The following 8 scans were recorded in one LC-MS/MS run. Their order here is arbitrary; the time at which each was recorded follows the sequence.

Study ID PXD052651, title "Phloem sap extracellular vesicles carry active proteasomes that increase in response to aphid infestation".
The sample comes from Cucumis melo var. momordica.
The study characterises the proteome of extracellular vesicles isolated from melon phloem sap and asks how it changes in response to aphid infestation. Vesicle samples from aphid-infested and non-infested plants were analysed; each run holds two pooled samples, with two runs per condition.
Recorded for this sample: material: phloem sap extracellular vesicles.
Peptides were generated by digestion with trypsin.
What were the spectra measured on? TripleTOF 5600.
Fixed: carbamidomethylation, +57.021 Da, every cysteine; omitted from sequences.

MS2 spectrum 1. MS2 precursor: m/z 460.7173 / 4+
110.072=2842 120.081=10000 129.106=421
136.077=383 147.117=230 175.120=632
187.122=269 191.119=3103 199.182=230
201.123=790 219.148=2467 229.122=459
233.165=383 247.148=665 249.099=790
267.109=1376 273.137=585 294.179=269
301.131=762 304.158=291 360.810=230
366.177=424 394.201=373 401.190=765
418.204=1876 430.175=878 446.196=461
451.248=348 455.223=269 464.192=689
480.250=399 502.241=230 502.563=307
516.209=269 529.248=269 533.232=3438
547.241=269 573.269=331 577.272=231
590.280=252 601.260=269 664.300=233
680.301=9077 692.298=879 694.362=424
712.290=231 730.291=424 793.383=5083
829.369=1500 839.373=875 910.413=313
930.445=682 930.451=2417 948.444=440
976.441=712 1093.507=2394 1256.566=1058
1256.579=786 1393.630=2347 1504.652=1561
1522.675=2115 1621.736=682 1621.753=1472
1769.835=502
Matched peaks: y1 = 175.120; y2 = 304.158; y3 = 418.204; y4 = 533.232; y5 = 680.301; y6 = 793.383; y7 = 930.445; y8 = 1093.507; y9 = 1256.566; y10 = 1393.630; y11 = 1522.675; y12 = 1621.736; y13+++ = 590.280; b7 = 910.413; y4-NH3 = 516.209; y11-H2O = 1504.652; a2 = 191.119; internal EH-H2O = 249.099; internal EH = 267.109; internal HY-CO = 273.137; internal HY = 301.131; internal VEH = 366.177; internal EHY = 430.175; internal HYY = 464.192; immonium H = 110.072; immonium F = 120.081; immonium Y = 136.077
Candidate peptides: {"AFVEHYYHLFDNER": 0.99}
Retention time: 29.6 min

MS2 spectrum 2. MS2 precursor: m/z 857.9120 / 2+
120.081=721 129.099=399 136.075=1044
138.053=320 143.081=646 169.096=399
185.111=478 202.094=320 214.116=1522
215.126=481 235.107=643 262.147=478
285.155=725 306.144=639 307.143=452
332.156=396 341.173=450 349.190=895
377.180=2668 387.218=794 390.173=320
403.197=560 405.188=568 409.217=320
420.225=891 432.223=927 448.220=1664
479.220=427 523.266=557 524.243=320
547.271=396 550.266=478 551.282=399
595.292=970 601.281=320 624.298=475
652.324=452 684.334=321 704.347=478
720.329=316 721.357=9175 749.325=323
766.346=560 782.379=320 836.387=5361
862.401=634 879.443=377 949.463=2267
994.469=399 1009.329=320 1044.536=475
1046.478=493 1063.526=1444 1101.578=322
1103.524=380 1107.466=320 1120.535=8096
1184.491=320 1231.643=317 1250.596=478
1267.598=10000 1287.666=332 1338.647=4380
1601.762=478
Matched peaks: y2 = 262.147; y3 = 409.217; y4 = 523.266; y5 = 624.298; y6 = 721.357; y7 = 836.387; y8 = 949.463; y9 = 1063.526; y10 = 1120.535; y11 = 1267.598; y12 = 1338.647; b2 = 143.081; b3 = 214.116; b4 = 377.180; b5 = 448.220; b6 = 595.292; b8 = 766.346; b9 = 879.443; b10 = 994.469; y6-NH3 = 704.347; y9-NH3 = 1046.478; y10-NH3 = 1103.524; y11-NH3 = 1250.596; b8-NH3 = 749.325; b9-NH3 = 862.401; internal AY = 235.107; internal GNI = 285.155; internal AAY = 306.144; internal AFGN = 390.173; internal FGNI = 432.223; immonium F = 120.081; immonium Y = 136.075
Candidate peptides: {"AAAYAFGNIDPTNFSR": 0.99}
Retention time: 33.8 min

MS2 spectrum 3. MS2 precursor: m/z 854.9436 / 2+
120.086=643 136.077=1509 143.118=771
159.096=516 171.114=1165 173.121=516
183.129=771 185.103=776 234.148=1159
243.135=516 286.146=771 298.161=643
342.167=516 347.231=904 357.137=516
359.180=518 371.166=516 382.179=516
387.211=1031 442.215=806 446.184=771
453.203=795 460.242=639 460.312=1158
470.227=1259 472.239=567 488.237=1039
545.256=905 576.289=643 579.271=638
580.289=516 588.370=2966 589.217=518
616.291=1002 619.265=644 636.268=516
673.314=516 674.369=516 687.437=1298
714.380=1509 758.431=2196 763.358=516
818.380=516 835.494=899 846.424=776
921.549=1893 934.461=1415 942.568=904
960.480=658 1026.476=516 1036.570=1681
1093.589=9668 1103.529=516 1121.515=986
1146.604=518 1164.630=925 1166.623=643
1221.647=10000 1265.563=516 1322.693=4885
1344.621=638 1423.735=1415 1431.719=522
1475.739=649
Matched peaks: y2 = 234.148; y3 = 347.231; y4 = 460.312; y6 = 588.370; y7 = 687.437; y9 = 921.549; y10 = 1036.570; y11 = 1093.589; y12 = 1164.630; y13 = 1221.647; y14 = 1322.693; y15 = 1423.735; b2 = 171.114; b5 = 488.237; b6 = 545.256; b7 = 616.291; b8 = 673.314; b12 = 1121.515; b16 = 1475.739; y12-H2O = 1146.604; b5-H2O = 470.227; b15-H2O = 1344.621; a2 = 143.118; a5 = 460.242; p-NH3++ = 846.424
Candidate peptides: {"AVDTTGAGDSFVGALLSK": 0.99}
Retention time: 38.4 min

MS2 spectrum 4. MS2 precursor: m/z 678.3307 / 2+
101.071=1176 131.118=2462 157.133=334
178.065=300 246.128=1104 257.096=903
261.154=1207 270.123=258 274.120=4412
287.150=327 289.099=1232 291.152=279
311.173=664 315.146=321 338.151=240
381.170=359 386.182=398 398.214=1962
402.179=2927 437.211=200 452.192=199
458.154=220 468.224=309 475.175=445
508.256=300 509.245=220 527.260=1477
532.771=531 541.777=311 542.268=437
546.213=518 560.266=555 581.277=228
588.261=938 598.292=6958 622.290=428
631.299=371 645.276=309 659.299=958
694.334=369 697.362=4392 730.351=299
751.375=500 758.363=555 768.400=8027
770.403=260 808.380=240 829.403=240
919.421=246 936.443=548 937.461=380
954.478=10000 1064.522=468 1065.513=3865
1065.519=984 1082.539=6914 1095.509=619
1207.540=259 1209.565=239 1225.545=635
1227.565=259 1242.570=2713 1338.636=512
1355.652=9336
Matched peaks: y2 = 261.154; y3 = 398.214; y4 = 527.260; y5 = 598.292; y6 = 697.362; y7 = 768.400; y8 = 954.478; y9 = 1082.539; y9++ = 541.777; y10 = 1242.570; b2 = 274.120; b3 = 402.179; b4 = 588.261; b5 = 659.299; b6 = 758.363; b7 = 829.403; b9 = 1095.509; b10 = 1209.565; y4-H2O = 509.245; y5-NH3 = 581.277; y7-NH3 = 751.375; y8-NH3 = 937.461; y9-H2O = 1064.522; y9-NH3 = 1065.513; y9-H2O++ = 532.771; y10-NH3 = 1225.545; a2 = 246.128; a4 = 560.266; a5 = 631.299; p = 1355.652; internal QW-CO = 287.150; internal CQ = 289.099; internal QW = 315.146; internal QWA = 386.182; internal VAEH = 437.211; internal AEHN = 452.192; internal CQW = 475.175; internal CQWA = 546.213; immonium Q = 101.071
Candidate peptides: {"LCQWAVAEHNK": 0.99}
Retention time: 20.9 min

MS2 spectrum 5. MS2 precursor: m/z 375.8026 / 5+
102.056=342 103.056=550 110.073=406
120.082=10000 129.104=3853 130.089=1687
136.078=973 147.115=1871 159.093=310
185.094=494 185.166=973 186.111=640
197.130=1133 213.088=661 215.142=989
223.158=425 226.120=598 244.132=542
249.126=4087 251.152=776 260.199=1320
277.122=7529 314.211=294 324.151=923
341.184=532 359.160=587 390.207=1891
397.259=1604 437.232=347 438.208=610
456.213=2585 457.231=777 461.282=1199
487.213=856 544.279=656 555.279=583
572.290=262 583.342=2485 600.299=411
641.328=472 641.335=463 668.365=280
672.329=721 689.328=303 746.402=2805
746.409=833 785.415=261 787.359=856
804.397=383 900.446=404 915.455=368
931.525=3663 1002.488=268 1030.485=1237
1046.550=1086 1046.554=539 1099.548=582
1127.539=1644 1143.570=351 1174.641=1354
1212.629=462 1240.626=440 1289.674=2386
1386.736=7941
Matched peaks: y1 = 147.115; y2 = 260.199; y3 = 397.259; y4 = 583.342; y5 = 746.402; y7 = 931.525; y8 = 1046.550; y9 = 1174.641; y10 = 1289.674; y11 = 1386.736; b2 = 277.122; b3 = 390.207; y1-H2O = 129.104; y1-NH3 = 130.089; a2 = 249.126; internal PD-CO = 185.094; internal VP = 197.130; internal PD = 213.088; internal HI-CO = 223.158; internal DK = 244.132; internal HI = 251.152; internal WH = 324.151; internal PDK = 341.184; internal DKD = 359.160; internal WHI = 437.232; internal PDKD = 456.213; internal YWH = 487.213; internal YWHI = 600.299; internal PDKDGK = 641.328; immonium E = 102.056; immonium H = 110.073; immonium F = 120.082; immonium Y = 136.078; immonium W = 159.093
Candidate peptides: {"FEIVPDKDGKYWHIK": 0.99}
Retention time: 28.9 min

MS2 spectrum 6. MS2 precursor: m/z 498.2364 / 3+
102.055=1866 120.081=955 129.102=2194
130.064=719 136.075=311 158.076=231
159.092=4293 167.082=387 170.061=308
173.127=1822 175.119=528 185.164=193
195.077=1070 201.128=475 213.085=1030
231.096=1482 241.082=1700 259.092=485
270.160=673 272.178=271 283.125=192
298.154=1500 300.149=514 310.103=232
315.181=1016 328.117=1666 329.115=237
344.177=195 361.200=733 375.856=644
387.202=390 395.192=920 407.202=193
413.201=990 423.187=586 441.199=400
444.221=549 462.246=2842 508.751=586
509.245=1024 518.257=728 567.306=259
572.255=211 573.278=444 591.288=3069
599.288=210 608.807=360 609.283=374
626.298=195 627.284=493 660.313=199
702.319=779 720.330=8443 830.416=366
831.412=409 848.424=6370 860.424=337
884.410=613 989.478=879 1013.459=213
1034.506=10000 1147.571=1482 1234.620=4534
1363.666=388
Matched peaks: y1 = 175.119; y2 = 361.200; y3 = 462.246; y4 = 591.288; y5 = 720.330; y6 = 848.424; y7 = 1034.506; y9 = 1234.620; y10 = 1363.666; b2 = 259.092; y4-H2O = 573.278; y5-H2O = 702.319; y6-H2O = 830.416; y7-H2O++ = 508.751; y7-NH3++ = 509.245; y9-H2O++ = 608.807; b2-H2O = 241.082; b3-H2O = 328.117; b4-H2O = 441.199; b5-H2O = 627.284; b7-H2O = 884.410; b8-H2O = 1013.459; a1 = 102.055; a2 = 231.096; internal WK = 315.181; internal SLW = 387.202; internal WKE = 444.221; immonium W = 159.092
Candidate peptides: {"EESLWKEETWR": 0.90}
Retention time: 27.8 min

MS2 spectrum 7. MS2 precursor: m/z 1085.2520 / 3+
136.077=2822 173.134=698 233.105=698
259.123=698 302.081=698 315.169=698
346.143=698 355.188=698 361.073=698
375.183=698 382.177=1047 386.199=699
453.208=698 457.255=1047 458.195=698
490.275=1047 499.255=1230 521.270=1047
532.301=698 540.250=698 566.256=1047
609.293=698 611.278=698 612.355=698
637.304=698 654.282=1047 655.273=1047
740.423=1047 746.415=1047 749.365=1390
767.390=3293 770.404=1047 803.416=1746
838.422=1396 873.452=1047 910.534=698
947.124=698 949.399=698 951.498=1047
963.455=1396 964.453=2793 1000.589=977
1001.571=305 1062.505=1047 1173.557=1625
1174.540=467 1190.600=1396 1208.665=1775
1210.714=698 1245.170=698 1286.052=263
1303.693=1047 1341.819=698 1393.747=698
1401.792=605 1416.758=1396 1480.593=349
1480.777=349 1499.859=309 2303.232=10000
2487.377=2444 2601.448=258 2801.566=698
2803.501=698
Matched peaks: y5 = 532.301; y7 = 746.415; y8 = 803.416; y9 = 963.455; y10 = 1062.505; y11 = 1190.600; y12 = 1303.693; y13 = 1416.758; y22 = 2303.232; y23++ = 1208.665; y24 = 2487.377; y27 = 2801.566; b3 = 382.177; b4 = 453.208; b5 = 540.250; b6 = 654.282; b8 = 838.422; b9 = 951.498; y6-H2O++ = 315.169; y11-NH3 = 1173.557; b7-H2O = 749.365; internal PSGISG = 499.255; immonium Y = 136.077
Candidate peptides: {"AFYASNIAIPSGISGLKFIIQVCGVDGSIQK": 0.99}
Retention time: 46.2 min

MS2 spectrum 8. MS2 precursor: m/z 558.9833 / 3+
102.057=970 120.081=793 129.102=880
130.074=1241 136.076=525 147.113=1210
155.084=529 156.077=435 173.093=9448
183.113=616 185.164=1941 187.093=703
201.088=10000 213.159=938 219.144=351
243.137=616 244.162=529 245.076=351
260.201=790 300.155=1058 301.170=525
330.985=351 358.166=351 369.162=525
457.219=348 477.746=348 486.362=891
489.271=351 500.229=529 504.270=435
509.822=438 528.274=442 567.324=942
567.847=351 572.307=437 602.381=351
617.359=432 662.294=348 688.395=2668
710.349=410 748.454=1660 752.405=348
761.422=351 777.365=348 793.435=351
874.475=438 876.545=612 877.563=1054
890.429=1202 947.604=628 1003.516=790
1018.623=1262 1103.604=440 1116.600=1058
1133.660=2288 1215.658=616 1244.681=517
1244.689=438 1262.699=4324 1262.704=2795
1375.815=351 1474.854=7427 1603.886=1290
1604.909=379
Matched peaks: y1 = 147.113; y2 = 260.201; y4 = 486.362; y6 = 748.454; y7 = 876.545; y8 = 947.604; y9 = 1018.623; y9++ = 509.822; y10 = 1133.660; y10++ = 567.324; y11 = 1262.699; y12++ = 688.395; y13 = 1474.854; y14 = 1603.886; b2 = 201.088; b3 = 300.155; y1-H2O = 129.102; y11-H2O = 1244.689; y14-H2O++ = 793.435; b7-H2O = 710.349; a2 = 173.093; internal VI-CO = 185.164; internal VI = 213.159; internal ED = 245.076; internal FDLL = 489.271; immonium F = 120.081
Candidate peptides: {"AEVIEDAAKFDLLLK": 0.99}
Retention time: 38.0 min